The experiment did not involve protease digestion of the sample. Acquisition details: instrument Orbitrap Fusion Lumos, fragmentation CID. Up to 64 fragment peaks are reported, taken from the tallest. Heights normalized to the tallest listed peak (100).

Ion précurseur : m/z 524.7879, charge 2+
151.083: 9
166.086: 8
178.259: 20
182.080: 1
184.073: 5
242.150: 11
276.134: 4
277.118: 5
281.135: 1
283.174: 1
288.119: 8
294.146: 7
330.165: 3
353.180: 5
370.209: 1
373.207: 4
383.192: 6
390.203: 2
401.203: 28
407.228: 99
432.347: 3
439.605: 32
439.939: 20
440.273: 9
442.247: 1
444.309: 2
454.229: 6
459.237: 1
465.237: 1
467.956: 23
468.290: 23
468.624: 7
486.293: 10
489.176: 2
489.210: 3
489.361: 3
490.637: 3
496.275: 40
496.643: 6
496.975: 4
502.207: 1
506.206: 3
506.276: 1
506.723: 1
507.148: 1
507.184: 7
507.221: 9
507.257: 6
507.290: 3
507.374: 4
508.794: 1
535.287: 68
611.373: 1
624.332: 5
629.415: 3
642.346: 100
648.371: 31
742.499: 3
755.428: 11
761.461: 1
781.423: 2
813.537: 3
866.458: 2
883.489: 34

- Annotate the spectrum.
  y1 +F = 166.09, y2 +Q = 294.15, y3 +L = 407.23, y4 +Q = 535.29, y5 +L = 648.37, y6 +L = 761.46, b3 +SEA = 288.12, b4 +L = 401.20, b6 +LQ = 642.35, b7 +L = 755.43, b8 +Q = 883.49, y2-H2O = 276.13, y2-NH3 = 277.12, y3-NH3 = 390.20, b4-H2O = 383.19, b5-H2O = 496.28, b6-H2O = 624.33, b8-NH3 = 866.46, a4 = 373.21, internal LQ = 242.15, internal QLQ = 370.21

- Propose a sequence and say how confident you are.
  SEALLQLQF
ID confidence: 99%

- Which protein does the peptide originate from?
  Transcription factor p65 (RELA, Q04206), residues 437 to 445.

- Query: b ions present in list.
  b3, b4, b6, b7 and b8.

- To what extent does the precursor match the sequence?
  The calculated m/z is 524.7873, so the error is +1.1 ppm.